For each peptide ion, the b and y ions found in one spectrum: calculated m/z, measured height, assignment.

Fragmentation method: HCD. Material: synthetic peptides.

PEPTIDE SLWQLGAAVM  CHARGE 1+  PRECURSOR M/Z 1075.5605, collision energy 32
201.123:0.19 b2
387.203:0.95 b3
515.261:1.00 b4
628.345:0.59 b5
685.367:0.29 b6
756.404:0.57 b7
827.441:0.46 b8

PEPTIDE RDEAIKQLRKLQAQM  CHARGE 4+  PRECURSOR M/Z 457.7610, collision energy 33
150.058:1.00 y1
272.135:0.23 b2
278.117:0.03 y2
370.884:0.05 b9 3+
401.178:0.43 b3
421.230:0.14 b7 2+
437.750:0.04 y7 2+
451.277:0.13 b11 3+
472.215:0.80 b4
477.772:0.04 b8 2+
493.963:0.67 b12 3+
494.292:0.45 y8 2+
517.642:0.62 b13 3+
555.823:0.13 b9 2+
558.321:0.08 y9 2+
560.329:0.20 b14 3+
585.299:0.54 b5
619.870:0.07 b10 2+
676.412:0.09 b11 2+
713.394:0.18 b6
740.441:0.13 b12 2+
775.960:0.06 b13 2+

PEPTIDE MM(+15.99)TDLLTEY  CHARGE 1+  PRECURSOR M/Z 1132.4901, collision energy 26
279.083:0.25 b2
311.124:0.02 y2
380.131:0.13 b3
412.171:0.06 y3
495.158:0.66 b4
525.255:0.04 y4
608.242:1.00 b5
638.340:0.05 y5
721.326:0.87 b6
753.367:0.01 y6
822.374:0.44 b7
854.414:0.03 y7
951.416:0.41 b8
1001.450:0.03 y8

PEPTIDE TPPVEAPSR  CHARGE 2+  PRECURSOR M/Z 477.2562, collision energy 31
175.119:0.01 y1
199.108:0.16 b2
296.160:0.02 b3
329.680:0.01 y6 2+
359.204:0.04 y3
378.206:0.18 y7 2+
395.229:0.01 b4
426.732:0.55 y8 2+
430.241:0.12 y4
524.271:0.01 b5
559.283:0.18 y5
658.352:0.13 y6
755.405:1.00 y7
852.457:0.01 y8

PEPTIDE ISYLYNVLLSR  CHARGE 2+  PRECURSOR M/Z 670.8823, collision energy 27
175.119:0.03 y1
201.123:0.13 b2
262.151:0.11 y2
364.187:0.27 b3
375.235:0.14 y3
432.751:0.02 y7 2+
477.271:0.07 b4
488.319:0.23 y4
570.824:0.10 y9 2+
587.388:0.12 y5
614.340:0.01 y10 2+
640.334:0.02 b5
701.430:0.43 y6
754.377:0.01 b6
853.445:0.03 b7
864.494:1.00 y7
966.529:0.02 b8
977.578:0.42 y8
1079.614:0.01 b9
1140.641:0.32 y9
1227.673:0.28 y10